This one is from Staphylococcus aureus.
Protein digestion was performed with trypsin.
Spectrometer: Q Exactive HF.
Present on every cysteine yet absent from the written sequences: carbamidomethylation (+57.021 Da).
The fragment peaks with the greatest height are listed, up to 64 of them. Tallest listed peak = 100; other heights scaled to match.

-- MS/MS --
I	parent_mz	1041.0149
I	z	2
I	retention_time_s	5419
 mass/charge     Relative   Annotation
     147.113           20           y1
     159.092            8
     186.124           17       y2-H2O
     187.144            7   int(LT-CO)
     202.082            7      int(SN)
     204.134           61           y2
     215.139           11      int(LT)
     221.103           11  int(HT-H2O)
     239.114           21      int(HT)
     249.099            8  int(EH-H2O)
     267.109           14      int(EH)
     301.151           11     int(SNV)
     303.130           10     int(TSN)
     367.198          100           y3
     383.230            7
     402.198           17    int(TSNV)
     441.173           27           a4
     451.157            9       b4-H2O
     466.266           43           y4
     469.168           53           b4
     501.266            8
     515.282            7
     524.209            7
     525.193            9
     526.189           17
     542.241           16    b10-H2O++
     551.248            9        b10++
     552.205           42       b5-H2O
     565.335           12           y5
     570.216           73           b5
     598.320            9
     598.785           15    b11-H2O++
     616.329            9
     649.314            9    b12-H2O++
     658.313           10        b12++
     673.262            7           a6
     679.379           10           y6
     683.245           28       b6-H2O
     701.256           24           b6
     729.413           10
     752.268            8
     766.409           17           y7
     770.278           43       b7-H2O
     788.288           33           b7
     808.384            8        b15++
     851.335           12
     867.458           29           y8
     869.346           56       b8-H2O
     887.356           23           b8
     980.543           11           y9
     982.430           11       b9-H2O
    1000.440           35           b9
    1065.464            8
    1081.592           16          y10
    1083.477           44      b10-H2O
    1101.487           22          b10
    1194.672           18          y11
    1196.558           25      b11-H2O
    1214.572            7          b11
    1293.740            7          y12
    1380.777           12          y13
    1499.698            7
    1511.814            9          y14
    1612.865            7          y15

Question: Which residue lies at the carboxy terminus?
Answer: K, lysine.

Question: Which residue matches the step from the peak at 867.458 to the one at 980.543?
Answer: The gap amounts to 113.085; the matching residue is leucine or isoleucine (L/I) at residue mass 113.084.

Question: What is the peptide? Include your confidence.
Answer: DSEHTMSVLTITSNVVYGK (99%)

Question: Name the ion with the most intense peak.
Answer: What appears at m/z 367.198 is y3, namely the last 3 residues (YGK), charge 1+.

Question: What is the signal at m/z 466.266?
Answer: You are looking at y4 at m/z 466.266, which corresponds to the last 4 residues (VYGK), charge 1+.

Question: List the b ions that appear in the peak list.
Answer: b4, b5, b6, b7, b8, b9, b10, b11, b12 and b15.

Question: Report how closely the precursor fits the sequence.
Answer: Taking 1041.0146 as the calculated m/z, the error equals +0.3 ppm.